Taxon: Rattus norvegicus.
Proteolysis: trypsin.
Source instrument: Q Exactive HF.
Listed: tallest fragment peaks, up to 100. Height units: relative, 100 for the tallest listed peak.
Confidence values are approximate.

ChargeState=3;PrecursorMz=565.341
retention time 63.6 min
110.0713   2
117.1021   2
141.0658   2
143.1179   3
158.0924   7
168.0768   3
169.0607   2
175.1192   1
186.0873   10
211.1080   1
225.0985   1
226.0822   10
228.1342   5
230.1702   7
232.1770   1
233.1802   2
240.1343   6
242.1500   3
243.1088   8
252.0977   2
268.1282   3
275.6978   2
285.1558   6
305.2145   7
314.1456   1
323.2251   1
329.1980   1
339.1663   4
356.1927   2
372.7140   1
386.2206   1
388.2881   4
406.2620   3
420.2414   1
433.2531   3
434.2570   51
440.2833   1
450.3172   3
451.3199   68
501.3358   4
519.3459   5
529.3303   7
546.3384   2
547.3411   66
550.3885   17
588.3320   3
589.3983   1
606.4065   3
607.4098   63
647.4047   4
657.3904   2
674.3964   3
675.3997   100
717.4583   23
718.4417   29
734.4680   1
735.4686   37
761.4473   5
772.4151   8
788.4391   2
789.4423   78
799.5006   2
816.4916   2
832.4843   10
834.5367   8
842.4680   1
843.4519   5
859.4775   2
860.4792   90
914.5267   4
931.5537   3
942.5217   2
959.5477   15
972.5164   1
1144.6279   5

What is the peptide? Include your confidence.
(tmtpro)-EIQNAVQGVK(tmtpro)
P(correct): 99%

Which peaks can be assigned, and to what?
b3 = 675.3997, b5 = 860.4792, b4 = 789.4423, y1 = 451.3199, b2 = 547.3411, y3 = 607.4098, b1 = 434.2570, y4 = 735.4686, y4-17 = 718.4417, y4-18 = 717.4583, y2 = 550.3885, b6 = 959.5477, a5 = 832.4843, int(NA) = 186.0873, int(QN) = 243.1088, y5 = 834.5367, b4-17 = 772.4151, b2-18 = 529.3303, intact tag = 305.2145, int(NA-28) = 158.0924, int(NAV) = 285.1558, b8 = 1144.6279, a2 = 519.3459, a4 = 761.4473, b5-17 = 843.4519, int(VQ) = 228.1342, a3 = 647.4047, a1 = 406.2620, int(IQ) = 242.1500, a6 = 931.5537, int(IQN) = 356.1927, b6-17 = 942.5217, b3-18 = 657.3904, y2^2 = 275.6978, b5-18 = 842.4680, int(QNA) = 314.1456, y3-18 = 589.3983

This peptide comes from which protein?
Clusterin (Clu, P05371), residues 44 to 53.